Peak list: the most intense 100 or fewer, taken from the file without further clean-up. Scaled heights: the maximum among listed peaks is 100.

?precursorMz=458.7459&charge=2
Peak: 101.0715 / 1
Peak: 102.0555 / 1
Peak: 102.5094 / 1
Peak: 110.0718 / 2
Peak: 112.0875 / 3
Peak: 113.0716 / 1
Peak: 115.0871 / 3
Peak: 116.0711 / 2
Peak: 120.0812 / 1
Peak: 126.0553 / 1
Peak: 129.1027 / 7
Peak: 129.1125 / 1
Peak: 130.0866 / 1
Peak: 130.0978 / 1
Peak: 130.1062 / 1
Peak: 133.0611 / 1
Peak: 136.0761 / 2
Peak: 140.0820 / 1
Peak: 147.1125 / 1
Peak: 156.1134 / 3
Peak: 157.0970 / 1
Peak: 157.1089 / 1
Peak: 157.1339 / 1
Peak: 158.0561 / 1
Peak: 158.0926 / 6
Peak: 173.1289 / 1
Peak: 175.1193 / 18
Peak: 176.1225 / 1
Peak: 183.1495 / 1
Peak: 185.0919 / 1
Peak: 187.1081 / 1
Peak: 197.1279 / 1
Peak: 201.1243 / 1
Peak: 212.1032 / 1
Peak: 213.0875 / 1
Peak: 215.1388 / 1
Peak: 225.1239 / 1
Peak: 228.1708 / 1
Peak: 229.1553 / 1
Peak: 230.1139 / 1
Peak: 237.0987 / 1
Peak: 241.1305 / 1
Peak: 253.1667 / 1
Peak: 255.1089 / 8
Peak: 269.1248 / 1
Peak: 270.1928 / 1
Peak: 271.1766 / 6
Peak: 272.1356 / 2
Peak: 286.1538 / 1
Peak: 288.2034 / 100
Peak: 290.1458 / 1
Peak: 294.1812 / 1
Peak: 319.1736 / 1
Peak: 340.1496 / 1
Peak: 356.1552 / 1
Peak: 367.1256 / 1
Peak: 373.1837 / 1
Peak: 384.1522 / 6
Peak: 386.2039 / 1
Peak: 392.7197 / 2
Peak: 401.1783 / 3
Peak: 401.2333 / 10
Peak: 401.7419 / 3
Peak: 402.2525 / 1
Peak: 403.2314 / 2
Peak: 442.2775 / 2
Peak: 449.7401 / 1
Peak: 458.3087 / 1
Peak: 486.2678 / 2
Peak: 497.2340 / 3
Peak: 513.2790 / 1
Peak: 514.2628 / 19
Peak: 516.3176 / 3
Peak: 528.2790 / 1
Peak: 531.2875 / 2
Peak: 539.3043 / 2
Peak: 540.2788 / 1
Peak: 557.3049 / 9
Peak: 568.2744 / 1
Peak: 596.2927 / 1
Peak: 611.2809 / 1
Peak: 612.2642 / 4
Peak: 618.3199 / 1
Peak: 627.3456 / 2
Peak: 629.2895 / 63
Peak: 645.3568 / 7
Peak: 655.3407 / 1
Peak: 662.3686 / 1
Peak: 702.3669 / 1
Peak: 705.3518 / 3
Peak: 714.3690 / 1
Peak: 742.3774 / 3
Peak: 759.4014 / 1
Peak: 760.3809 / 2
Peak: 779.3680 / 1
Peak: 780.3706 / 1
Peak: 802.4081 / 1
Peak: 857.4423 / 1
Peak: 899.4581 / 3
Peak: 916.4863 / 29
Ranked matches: {"DRELDLR": 0.99}
Modifications: none; Formula: C37H65N13O14; Precursor error: -0.2 ppm; Bond coverage: 6 of 6; Protein: U2 small nuclear ribonucleoprotein A' (SNRPA1, P09661); Taxon: Homo sapiens
Fragment assignments: [(102.06, "imm(E)"), (112.09, "imm(R-NH3)"), (129.11, "imm(R)"), (157.11, "y1-H2O"), (158.09, "y1-NH3"), (175.12, "y1"), (176.12, "y1 iso1"), (255.11, "b2-NH3"), (270.19, "y2-H2O"), (271.18, "y2-NH3"), (272.14, "b2"), (286.15, "int RE"), (288.20, "y2"), (373.18, "a3"), (384.15, "b3-NH3"), (386.20, "y3-NH3"), (392.72, "y6-NH3^2"), (401.18, "b3"), (401.23, "y6^2"), (403.23, "y3"), (449.74, "parent-H2O^2"), (486.27, "a4"), (497.23, "b4-NH3"), (514.26, "b4"), (516.32, "y4"), (611.28, "b5-H2O"), (612.26, "b5-NH3"), (627.35, "y5-H2O"), (629.29, "b5"), (645.36, "y5"), (742.38, "b6"), (916.49, "parent")]

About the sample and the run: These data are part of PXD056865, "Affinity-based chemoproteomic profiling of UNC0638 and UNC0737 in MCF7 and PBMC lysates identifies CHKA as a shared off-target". Sample species: Homo sapiens. The sample: strain: MCF7; material: whole cell lysate; extract: affinity pull-down on immobilised UNC0965 (biotinylated UNC0638). Proteins were proteolysed with trypsin. Which instrument? Q Exactive. Processing: isotope clusters collapsed and converted to charge 1; other peaks left as measured.